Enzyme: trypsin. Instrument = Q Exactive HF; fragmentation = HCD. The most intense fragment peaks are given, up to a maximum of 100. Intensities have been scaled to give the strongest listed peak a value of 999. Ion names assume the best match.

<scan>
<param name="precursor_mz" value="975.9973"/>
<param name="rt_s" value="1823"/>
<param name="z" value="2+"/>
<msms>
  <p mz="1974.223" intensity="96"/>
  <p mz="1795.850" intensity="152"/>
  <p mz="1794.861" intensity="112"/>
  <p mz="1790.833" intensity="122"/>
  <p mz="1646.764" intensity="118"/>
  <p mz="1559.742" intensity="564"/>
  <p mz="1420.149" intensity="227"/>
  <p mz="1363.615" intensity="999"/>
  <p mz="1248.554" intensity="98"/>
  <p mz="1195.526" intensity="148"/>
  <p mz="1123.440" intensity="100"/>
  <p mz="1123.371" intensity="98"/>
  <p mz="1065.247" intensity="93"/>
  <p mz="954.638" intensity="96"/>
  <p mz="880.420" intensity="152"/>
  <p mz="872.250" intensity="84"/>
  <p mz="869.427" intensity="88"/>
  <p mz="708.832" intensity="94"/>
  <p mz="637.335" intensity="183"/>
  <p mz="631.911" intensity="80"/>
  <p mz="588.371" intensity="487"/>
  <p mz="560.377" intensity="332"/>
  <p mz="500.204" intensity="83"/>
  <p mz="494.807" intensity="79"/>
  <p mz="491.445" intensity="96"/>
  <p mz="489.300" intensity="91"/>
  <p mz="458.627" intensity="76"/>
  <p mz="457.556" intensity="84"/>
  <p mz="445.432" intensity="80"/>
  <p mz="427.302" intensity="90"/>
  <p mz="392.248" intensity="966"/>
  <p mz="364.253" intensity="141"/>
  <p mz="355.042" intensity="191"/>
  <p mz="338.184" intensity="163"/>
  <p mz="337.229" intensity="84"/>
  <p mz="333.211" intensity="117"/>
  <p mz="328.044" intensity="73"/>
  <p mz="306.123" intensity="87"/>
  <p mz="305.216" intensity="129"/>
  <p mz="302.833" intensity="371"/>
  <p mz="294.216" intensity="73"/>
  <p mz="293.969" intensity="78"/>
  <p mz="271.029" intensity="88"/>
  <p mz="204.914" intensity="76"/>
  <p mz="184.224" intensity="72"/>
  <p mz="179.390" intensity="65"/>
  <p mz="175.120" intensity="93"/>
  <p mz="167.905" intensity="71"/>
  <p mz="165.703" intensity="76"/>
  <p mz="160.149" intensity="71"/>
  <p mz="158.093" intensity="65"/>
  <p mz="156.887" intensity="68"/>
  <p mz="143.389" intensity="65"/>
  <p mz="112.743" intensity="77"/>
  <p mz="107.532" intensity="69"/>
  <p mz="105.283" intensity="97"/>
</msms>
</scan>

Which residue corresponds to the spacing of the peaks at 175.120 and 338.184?
A gap of 163.064 fits tyrosine (Y), residue mass 163.063.

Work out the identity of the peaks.
175.120 -> y1 +R, 338.184 -> y2 +Y, 637.335 -> y5 +LGE, 880.420 -> y8 +GGE, 1195.526 -> y11 +GEE, 1363.615 -> y13 +PA, 1559.742 -> y15 +PV, 392.248 -> b1 +(tmtpro)-S, 489.300 -> b2 +P, 588.371 -> b3 +V, 158.093 -> y1-NH3, 1248.554 -> y12-H2O, 364.253 -> a1, 560.377 -> a3, 305.216 -> cleaved tag

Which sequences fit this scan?
(tmtpro)-SPVPAGEEGGELGEYR
Certainty: 99%

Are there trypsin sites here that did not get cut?
Missed sites: 0.